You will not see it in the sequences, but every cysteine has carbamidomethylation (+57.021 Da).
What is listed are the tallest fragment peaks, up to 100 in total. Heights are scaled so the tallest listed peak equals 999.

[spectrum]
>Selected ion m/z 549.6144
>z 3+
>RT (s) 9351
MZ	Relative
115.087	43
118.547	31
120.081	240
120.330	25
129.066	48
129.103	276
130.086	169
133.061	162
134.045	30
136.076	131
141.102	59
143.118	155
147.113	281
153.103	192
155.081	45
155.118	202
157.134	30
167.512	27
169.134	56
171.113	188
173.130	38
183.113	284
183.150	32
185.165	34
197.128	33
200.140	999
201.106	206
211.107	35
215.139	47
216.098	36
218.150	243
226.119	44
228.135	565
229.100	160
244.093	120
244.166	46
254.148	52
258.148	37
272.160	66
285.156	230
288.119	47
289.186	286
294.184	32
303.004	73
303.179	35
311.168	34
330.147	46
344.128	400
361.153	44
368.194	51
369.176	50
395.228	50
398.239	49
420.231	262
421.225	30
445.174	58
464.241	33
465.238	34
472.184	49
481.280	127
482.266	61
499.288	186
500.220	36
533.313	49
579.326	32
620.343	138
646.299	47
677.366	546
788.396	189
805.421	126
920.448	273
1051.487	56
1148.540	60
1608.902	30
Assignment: NLGLTPMDQGSLMAAK 99%
Calculated mass: 1645.8168 Da | Error: +2.8 ppm | Bond coverage: 14 of 15 | Protein match: Metalloreductase STEAP4 (STEAP4, Q687X5) | Protein positions: 172-187 | Taxon: Homo sapiens | Neutral mass: 1645.821 Da | Order taken from the database: N1-L2
Annotated peaks: {"y1-H2O": 129.10, "y1-NH3": 130.09, "int LG-CO": 143.12, "y1": 147.11, "int LG": 171.11, "int LT-H2O": 197.13, "a2": 200.14, "int PM-CO": 201.11, "b2-NH3": 211.11, "int LT": 215.14, "int DQ-CO": 216.10, "y2": 218.15, "b2": 228.14, "int PM": 229.10, "int DQ": 244.09, "y3-NH3": 272.16, "b3": 285.16, "y3": 289.19, "int TPM": 330.15, "int PMD": 344.13, "b4": 398.24, "y4": 420.23, "int TPMD": 445.17, "int PMDQ": 472.18, "b5-H2O": 481.28, "b5-NH3": 482.27, "b5": 499.29, "y5": 533.31, "y6": 620.34, "y7": 677.37, "y8-NH3": 788.40, "y8": 805.42, "y9": 920.45, "y10": 1051.49, "y11": 1148.54}

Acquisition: The specimen is from Homo sapiens. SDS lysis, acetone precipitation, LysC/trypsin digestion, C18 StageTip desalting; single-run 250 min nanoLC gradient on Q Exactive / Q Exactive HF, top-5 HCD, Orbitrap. Conditions of this sample: material: cell line; strain: CAOV3. Proteins were digested with trypsin. The method of fragmentation was HCD.